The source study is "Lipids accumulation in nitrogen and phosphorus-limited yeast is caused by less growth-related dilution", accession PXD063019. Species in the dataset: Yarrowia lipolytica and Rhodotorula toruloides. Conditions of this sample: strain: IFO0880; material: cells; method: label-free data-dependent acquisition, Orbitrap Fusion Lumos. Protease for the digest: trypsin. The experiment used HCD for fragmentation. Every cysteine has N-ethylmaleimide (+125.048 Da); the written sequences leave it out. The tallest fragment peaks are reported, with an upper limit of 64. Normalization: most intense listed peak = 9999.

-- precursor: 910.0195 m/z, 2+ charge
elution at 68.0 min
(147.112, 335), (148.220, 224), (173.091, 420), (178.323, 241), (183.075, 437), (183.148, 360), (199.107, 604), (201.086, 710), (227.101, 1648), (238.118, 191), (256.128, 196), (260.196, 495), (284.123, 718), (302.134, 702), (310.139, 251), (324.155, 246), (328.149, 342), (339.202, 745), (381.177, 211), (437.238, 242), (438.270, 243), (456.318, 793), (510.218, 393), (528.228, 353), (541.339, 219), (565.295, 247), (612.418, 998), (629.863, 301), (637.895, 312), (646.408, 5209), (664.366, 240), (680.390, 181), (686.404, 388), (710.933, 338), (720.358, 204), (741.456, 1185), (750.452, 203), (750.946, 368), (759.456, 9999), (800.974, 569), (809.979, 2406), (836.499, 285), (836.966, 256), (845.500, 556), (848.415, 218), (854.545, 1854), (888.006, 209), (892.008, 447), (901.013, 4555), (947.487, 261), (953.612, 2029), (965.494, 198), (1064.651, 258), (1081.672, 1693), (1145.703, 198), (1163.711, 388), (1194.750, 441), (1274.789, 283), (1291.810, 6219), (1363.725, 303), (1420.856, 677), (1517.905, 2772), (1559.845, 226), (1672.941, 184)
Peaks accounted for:
y_1 +K: 147.112
y_2 +L: 260.196
y_4 +PV: 456.318
y_5 +R: 612.418
y_6 +E: 741.456
y_7 +I: 854.545
y_8 +V: 953.612
y_9 +Q: 1081.672
y_9²⁺: 541.339
y_10 +L: 1194.750
y_11 +P: 1291.810
y_11²⁺: 646.408
y_12 +E: 1420.856
y_12²⁺: 710.933
y_13 +P: 1517.905
y_13²⁺: 759.456
y_14²⁺ +T: 809.979
y_15²⁺ +A: 845.500
b_2 +EA: 201.086
b_3 +T: 302.134
b_5 +PE: 528.228
b_9: 965.494
b_12 +IER: 1363.725
b_14 +PV: 1559.845
b_15 +L: 1672.941
b_15²⁺: 836.966
y_9-NH3: 1064.651
y_11-NH3: 1274.789
y_11-NH3²⁺: 637.895
y_13-H2O²⁺: 750.452
y_13-NH3²⁺: 750.946
y_14-H2O²⁺: 800.974
y_15-H2O²⁺: 836.499
b_2-H2O: 183.075
b_3-H2O: 284.123
b_4-H2O: 381.177
b_5-H2O: 510.218
b_7-H2O: 720.358
b_8-H2O: 848.415
b_9-H2O: 947.487
a_2: 173.091
p-H2O²⁺: 901.013
internal TP: 199.107
internal PE: 227.101
internal TPE-H2O: 310.139
internal PEP: 324.155
internal TPE: 328.149
internal PLQ: 339.202
internal PEPL: 437.238
internal PLQV: 438.270
internal PEPLQ: 565.295
internal PEPLQV: 664.366
Peptide: EATPEPLQVIERPVLK, 99%
Precursor error: -0.4 ppm; Intensity explained: 94%; Cleavages seen: 14 of 15; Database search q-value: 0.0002; Precursor neutral mass: 1818.024 Da; Order not fixed by the main ion series: P13-V14